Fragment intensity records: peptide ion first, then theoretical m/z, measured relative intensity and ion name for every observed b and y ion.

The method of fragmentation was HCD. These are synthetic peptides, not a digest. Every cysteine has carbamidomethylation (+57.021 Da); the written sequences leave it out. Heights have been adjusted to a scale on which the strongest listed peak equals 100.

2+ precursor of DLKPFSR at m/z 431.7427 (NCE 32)
mz = 175.119; relInt = 11.0; id = y1
mz = 229.118; relInt = 1.0; id = b2
mz = 253.640; relInt = 3.0; id = y4^2
mz = 262.151; relInt = 2.0; id = y2
mz = 317.687; relInt = 6.0; id = y5^2
mz = 374.229; relInt = 1.0; id = y6^2
mz = 409.219; relInt = 3.0; id = y3
mz = 506.272; relInt = 100.0; id = y4
mz = 634.367; relInt = 13.0; id = y5

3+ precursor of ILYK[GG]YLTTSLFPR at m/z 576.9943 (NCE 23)
mz = 227.175; relInt = 34.0; id = b2
mz = 266.666; relInt = 1.0; id = y4^2
mz = 272.172; relInt = 9.0; id = y2
mz = 310.182; relInt = 3.0; id = y5^2
mz = 360.706; relInt = 10.0; id = y6^2
mz = 390.239; relInt = 4.0; id = b3
mz = 398.224; relInt = 1.0; id = b5^2
mz = 411.229; relInt = 8.0; id = y7^2
mz = 419.240; relInt = 35.0; id = y3
mz = 454.766; relInt = 7.0; id = b6^2
mz = 467.771; relInt = 1.0; id = y8^2
mz = 505.289; relInt = 10.0; id = b7^2
mz = 532.324; relInt = 23.0; id = y4
mz = 549.303; relInt = 2.0; id = y9^2
mz = 555.813; relInt = 3.0; id = b8^2
mz = 599.329; relInt = 3.0; id = b9^2
mz = 619.356; relInt = 36.0; id = y5
mz = 632.377; relInt = 4.0; id = b4
mz = 655.871; relInt = 2.0; id = b10^2
mz = 670.372; relInt = 11.0; id = y10^2
mz = 720.404; relInt = 31.0; id = y6
mz = 751.904; relInt = 100.0; id = y11^2
mz = 795.440; relInt = 7.0; id = b5
mz = 808.446; relInt = 16.0; id = y12^2
mz = 821.452; relInt = 24.0; id = y7
mz = 908.524; relInt = 11.0; id = b6
mz = 934.536; relInt = 3.0; id = y8
mz = 1009.572; relInt = 7.0; id = b7
mz = 1097.599; relInt = 4.0; id = y9
mz = 1110.619; relInt = 2.0; id = b8
mz = 1197.651; relInt = 2.0; id = b9

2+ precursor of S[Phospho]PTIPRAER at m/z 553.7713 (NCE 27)
mz = 175.119; relInt = 6.0; id = y1
mz = 314.680; relInt = 8.0; id = y5^2
mz = 371.222; relInt = 4.0; id = y6^2
mz = 421.746; relInt = 30.0; id = y7^2
mz = 470.272; relInt = 100.0; id = y8^2
mz = 628.353; relInt = 8.0; id = y5
mz = 932.424; relInt = 2.0; id = b8

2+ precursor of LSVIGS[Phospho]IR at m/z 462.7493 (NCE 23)
mz = 175.119; relInt = 28.0; id = y1
mz = 201.123; relInt = 85.0; id = b2
mz = 288.203; relInt = 16.0; id = y2
mz = 300.192; relInt = 19.0; id = b3
mz = 362.691; relInt = 32.0; id = y6^2
mz = 413.276; relInt = 15.0; id = b4
mz = 512.223; relInt = 78.0; id = y4
mz = 625.307; relInt = 100.0; id = y5
mz = 724.375; relInt = 68.0; id = y6
mz = 811.407; relInt = 60.0; id = y7

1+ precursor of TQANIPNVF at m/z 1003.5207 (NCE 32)
mz = 166.086; relInt = 2.7; id = y1
mz = 230.114; relInt = 83.8; id = b2
mz = 265.155; relInt = 6.8; id = y2
mz = 301.151; relInt = 37.8; id = b3
mz = 379.198; relInt = 6.8; id = y3
mz = 415.194; relInt = 90.5; id = b4
mz = 476.250; relInt = 100.0; id = y4
mz = 528.278; relInt = 56.7; id = b5
mz = 589.334; relInt = 8.1; id = y5
mz = 625.330; relInt = 1.4; id = b6
mz = 838.442; relInt = 2.7; id = b8

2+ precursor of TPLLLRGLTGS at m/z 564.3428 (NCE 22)
mz = 163.071; relInt = 25.0; id = y2
mz = 264.119; relInt = 62.5; id = y3
mz = 312.192; relInt = 34.7; id = b3
mz = 425.276; relInt = 43.1; id = b4
mz = 465.293; relInt = 38.9; id = y9^2
mz = 483.311; relInt = 70.8; id = b9^2
mz = 511.821; relInt = 44.4; id = b10^2
mz = 513.819; relInt = 98.6; id = y10^2
mz = 590.326; relInt = 26.4; id = y6
mz = 703.410; relInt = 100.0; id = y7
mz = 816.494; relInt = 55.6; id = y8
mz = 864.567; relInt = 90.3; id = b8
mz = 929.578; relInt = 70.8; id = y9
mz = 965.614; relInt = 43.1; id = b9

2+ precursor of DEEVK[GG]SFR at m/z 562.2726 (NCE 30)
mz = 175.119; relInt = 18.0; id = y1
mz = 245.077; relInt = 75.0; id = b2
mz = 322.187; relInt = 13.0; id = y2
mz = 326.182; relInt = 7.0; id = y4^2
mz = 374.119; relInt = 66.0; id = b3
mz = 375.716; relInt = 13.0; id = y5^2
mz = 409.219; relInt = 63.0; id = y3
mz = 440.238; relInt = 10.0; id = y6^2
mz = 473.188; relInt = 9.0; id = b4
mz = 504.759; relInt = 14.0; id = y7^2
mz = 651.357; relInt = 100.0; id = y4
mz = 750.426; relInt = 62.0; id = y5
mz = 879.468; relInt = 74.0; id = y6

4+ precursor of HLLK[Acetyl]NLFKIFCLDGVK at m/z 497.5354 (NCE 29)
mz = 147.113; relInt = 48.0; id = y1
mz = 246.181; relInt = 7.0; id = y2
mz = 251.150; relInt = 96.0; id = b2
mz = 267.674; relInt = 22.0; id = b4^2
mz = 303.203; relInt = 72.0; id = y3
mz = 324.695; relInt = 29.0; id = b5^2
mz = 364.234; relInt = 31.0; id = b3
mz = 418.230; relInt = 84.0; id = y4
mz = 531.314; relInt = 66.0; id = y5
mz = 534.340; relInt = 36.0; id = b4
mz = 540.299; relInt = 49.0; id = y9^2
mz = 575.361; relInt = 18.0; id = b9^2
mz = 613.834; relInt = 100.0; id = y10^2
mz = 614.343; relInt = 56.0; id = b15^3
mz = 648.383; relInt = 97.0; id = b5
mz = 648.895; relInt = 31.0; id = b10^2
mz = 670.376; relInt = 8.0; id = y11^2
mz = 691.344; relInt = 45.0; id = y6
mz = 727.397; relInt = 24.0; id = y12^2
mz = 761.467; relInt = 8.0; id = b6
mz = 838.413; relInt = 69.0; id = y7
mz = 908.535; relInt = 24.0; id = b7
mz = 951.497; relInt = 81.0; id = y8
mz = 1079.592; relInt = 12.0; id = y9

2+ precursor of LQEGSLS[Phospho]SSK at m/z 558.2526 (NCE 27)
mz = 147.113; relInt = 4.0; id = y1
mz = 234.145; relInt = 7.0; id = y2
mz = 242.150; relInt = 100.0; id = b2
mz = 371.193; relInt = 15.0; id = b3
mz = 373.160; relInt = 2.0; id = y7^2
mz = 428.214; relInt = 2.0; id = b4
mz = 488.175; relInt = 8.0; id = y4
mz = 501.711; relInt = 16.0; id = y9^2
mz = 515.246; relInt = 2.0; id = b5
mz = 601.259; relInt = 7.0; id = y5
mz = 628.330; relInt = 1.0; id = b6
mz = 688.291; relInt = 8.0; id = y6
mz = 745.313; relInt = 41.0; id = y7
mz = 874.355; relInt = 85.0; id = y8
mz = 1002.414; relInt = 2.0; id = y9

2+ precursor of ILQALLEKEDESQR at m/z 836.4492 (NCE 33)
mz = 175.119; relInt = 14.0; id = y1
mz = 227.175; relInt = 32.0; id = b2
mz = 303.178; relInt = 4.0; id = y2
mz = 355.234; relInt = 60.0; id = b3
mz = 390.210; relInt = 23.0; id = y3
mz = 426.271; relInt = 74.0; id = b4
mz = 446.212; relInt = 5.0; id = y7^2
mz = 510.733; relInt = 3.0; id = y8^2
mz = 519.252; relInt = 48.0; id = y4
mz = 539.355; relInt = 29.0; id = b5
mz = 567.275; relInt = 9.0; id = y9^2
mz = 623.817; relInt = 17.0; id = y10^2
mz = 634.279; relInt = 26.0; id = y5
mz = 652.439; relInt = 6.0; id = b6
mz = 659.336; relInt = 25.0; id = y11^2
mz = 723.365; relInt = 47.0; id = y12^2
mz = 763.322; relInt = 46.0; id = y6
mz = 779.907; relInt = 37.0; id = y13^2
mz = 781.482; relInt = 3.0; id = b7
mz = 891.417; relInt = 68.0; id = y7
mz = 1020.459; relInt = 87.0; id = y8
mz = 1038.619; relInt = 3.0; id = b9
mz = 1133.543; relInt = 100.0; id = y9
mz = 1153.646; relInt = 6.0; id = b10
mz = 1246.627; relInt = 47.0; id = y10
mz = 1282.689; relInt = 2.0; id = b11
mz = 1317.664; relInt = 50.0; id = y11
mz = 1445.723; relInt = 21.0; id = y12
mz = 1558.807; relInt = 1.0; id = y13

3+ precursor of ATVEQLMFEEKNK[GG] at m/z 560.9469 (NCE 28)
mz = 173.092; relInt = 47.0; id = b2
mz = 261.156; relInt = 19.0; id = y1
mz = 272.160; relInt = 3.0; id = b3
mz = 375.199; relInt = 19.0; id = y2
mz = 381.193; relInt = 2.0; id = y5^2
mz = 401.203; relInt = 7.0; id = b4
mz = 454.727; relInt = 22.0; id = y6^2
mz = 503.294; relInt = 21.0; id = y3
mz = 520.247; relInt = 14.0; id = y7^2
mz = 529.262; relInt = 13.0; id = b5
mz = 576.790; relInt = 9.0; id = y8^2
mz = 632.336; relInt = 64.0; id = y4
mz = 640.819; relInt = 16.0; id = y9^2
mz = 642.346; relInt = 33.0; id = b6
mz = 705.340; relInt = 29.0; id = y10^2
mz = 710.842; relInt = 2.0; id = b12^2
mz = 754.874; relInt = 33.0; id = y11^2
mz = 761.379; relInt = 60.0; id = y5
mz = 773.386; relInt = 11.0; id = b7
mz = 805.398; relInt = 6.0; id = y12^2
mz = 908.447; relInt = 100.0; id = y6
mz = 920.455; relInt = 2.0; id = b8
mz = 1039.488; relInt = 40.0; id = y7
mz = 1152.572; relInt = 17.0; id = y8
mz = 1280.630; relInt = 3.0; id = y9

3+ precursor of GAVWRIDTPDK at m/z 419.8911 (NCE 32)
mz = 129.066; relInt = 22.0; id = b2
mz = 147.113; relInt = 50.0; id = y1
mz = 228.134; relInt = 3.0; id = b3
mz = 262.140; relInt = 20.0; id = y2
mz = 359.193; relInt = 46.0; id = y3
mz = 414.214; relInt = 2.0; id = b4
mz = 422.730; relInt = 10.0; id = y7^2
mz = 460.240; relInt = 30.0; id = y4
mz = 515.769; relInt = 100.0; id = y8^2
mz = 565.304; relInt = 44.0; id = y9^2
mz = 570.315; relInt = 3.0; id = b5
mz = 575.267; relInt = 4.0; id = y5
mz = 688.351; relInt = 5.0; id = y6
mz = 844.452; relInt = 3.0; id = y7
mz = 1030.532; relInt = 3.0; id = y8